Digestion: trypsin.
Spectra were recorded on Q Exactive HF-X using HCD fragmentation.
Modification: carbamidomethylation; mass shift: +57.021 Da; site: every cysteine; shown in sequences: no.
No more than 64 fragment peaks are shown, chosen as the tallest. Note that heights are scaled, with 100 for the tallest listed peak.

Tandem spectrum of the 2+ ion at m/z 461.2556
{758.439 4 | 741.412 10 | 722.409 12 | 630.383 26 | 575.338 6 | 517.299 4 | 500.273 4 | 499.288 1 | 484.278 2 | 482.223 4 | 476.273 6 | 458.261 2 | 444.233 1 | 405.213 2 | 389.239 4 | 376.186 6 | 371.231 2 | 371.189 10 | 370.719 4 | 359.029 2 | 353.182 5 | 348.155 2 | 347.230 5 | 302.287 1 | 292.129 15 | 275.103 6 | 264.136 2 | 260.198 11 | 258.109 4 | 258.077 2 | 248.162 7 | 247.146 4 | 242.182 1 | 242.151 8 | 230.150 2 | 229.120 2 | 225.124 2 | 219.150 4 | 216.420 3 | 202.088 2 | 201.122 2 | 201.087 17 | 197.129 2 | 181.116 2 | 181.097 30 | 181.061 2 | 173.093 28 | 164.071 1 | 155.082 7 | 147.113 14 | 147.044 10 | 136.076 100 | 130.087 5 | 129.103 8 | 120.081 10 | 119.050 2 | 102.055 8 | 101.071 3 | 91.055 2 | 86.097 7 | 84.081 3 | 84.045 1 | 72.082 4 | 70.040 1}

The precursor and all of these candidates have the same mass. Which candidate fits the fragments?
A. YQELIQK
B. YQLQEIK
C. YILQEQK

B.

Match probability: 99%
Fragment annotation:
y1+	147.113
y2+	260.198
y3+	389.239
y4+	517.299
y5+	630.383
y6+	758.439
b2+	292.129
b3+	405.213
y1-H2O+	129.103
y1-NH3+	130.087
y3-H2O+	371.231
y4-H2O+	499.288
y4-NH3+	500.273
y6-NH3+	741.412
y6-H2O++	370.719
b2-NH3+	275.103
a2+	264.136
internal-QL	242.151
internal-QE	258.109
internal-LQEI	484.278
immonium E-H2O	84.045
immonium K-NH3	84.081
immonium L/I	86.097
immonium Q	101.071
immonium E	102.055
immonium Y	136.076